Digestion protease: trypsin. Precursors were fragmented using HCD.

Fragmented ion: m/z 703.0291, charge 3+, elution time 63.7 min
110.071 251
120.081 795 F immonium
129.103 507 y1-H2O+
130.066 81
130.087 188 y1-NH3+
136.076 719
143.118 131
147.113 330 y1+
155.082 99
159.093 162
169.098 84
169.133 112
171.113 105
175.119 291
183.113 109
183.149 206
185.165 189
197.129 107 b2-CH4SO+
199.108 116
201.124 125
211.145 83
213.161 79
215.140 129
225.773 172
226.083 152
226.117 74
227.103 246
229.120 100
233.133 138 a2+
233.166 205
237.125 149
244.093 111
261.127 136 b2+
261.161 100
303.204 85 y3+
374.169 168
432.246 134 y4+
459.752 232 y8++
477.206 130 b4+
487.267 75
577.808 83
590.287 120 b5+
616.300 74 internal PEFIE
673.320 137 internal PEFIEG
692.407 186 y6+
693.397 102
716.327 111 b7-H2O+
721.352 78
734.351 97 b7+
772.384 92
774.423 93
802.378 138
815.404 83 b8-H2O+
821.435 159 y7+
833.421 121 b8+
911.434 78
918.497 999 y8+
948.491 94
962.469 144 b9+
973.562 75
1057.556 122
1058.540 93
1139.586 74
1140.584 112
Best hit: M(+15.99)LSEIGSVENIPEFIEGVK
Confidence: 0.65
Competing matches: M(+15.99)LSEIGSVENIPEFLEGVK, 0.35